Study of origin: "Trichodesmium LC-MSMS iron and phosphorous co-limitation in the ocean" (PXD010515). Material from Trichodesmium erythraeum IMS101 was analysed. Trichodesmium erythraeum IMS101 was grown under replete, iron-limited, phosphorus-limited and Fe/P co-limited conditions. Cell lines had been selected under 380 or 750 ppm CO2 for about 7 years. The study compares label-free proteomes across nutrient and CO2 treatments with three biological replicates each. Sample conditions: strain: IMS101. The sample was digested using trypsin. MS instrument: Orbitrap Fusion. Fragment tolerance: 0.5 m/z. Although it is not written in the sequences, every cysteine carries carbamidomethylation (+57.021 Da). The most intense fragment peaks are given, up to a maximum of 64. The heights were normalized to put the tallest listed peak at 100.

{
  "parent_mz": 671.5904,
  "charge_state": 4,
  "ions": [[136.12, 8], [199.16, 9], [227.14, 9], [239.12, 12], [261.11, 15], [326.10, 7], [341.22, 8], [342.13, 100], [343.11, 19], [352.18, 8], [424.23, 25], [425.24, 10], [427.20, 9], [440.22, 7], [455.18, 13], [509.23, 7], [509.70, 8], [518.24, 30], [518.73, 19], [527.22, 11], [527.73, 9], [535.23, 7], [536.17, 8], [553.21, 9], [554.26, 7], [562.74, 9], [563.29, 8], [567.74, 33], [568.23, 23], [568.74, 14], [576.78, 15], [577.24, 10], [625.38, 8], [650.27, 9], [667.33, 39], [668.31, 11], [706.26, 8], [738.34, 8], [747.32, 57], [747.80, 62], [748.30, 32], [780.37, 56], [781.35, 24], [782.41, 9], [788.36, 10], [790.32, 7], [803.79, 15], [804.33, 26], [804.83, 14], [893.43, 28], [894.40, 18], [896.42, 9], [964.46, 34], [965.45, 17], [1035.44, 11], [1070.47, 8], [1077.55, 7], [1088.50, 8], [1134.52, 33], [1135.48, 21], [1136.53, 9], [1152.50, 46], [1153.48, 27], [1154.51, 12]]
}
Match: THLVM(+15.99)HGSSSVPEDLLAIINEYGGK - confident, 99%
Modified residues: oxidation on M5 | Molecular formula: C117H187N31O39S | Calculated mass: 2682.3323 Da | Precursor mass error: +0.1 ppm | Cleavages seen: 14 of 24 | Protein: Fructose-1,6-bisphosphate aldolase (Tery_4099, Q10XB7) | Position in protein: 227-251 | Taxon: Trichodesmium erythraeum | Measured neutral mass: 2682.332 Da | Termini: one end was not made by the enzyme
Labelled peaks: immonium Y at 136.12; b2+ at 239.12; y3+ at 261.11; b3+ at 352.18; y4+ at 424.23; y4+ iso1 at 425.24; b8++ at 440.22; b10++ at 527.22; y5-H2O+ at 535.23; y5-NH3+ at 536.17; y5+ at 553.21; b11++ at 576.78; b12++ at 625.38; y6-NH3+ at 650.27; b14-H2O++ at 738.34; b14++ at 747.80; y7+ at 780.37; y7+ iso1 at 781.35; b15++ at 804.33; y8+ at 893.43; y8+ iso1 at 894.40; b17++ at 896.42; y9+ at 964.46; y9+ iso1 at 965.45; b10-H2O+ at 1035.44; y10+ at 1077.55; b11-H2O+ at 1134.52; b11-H2O+ iso1 at 1135.48; b11+ at 1152.50; b11+ iso1 at 1153.48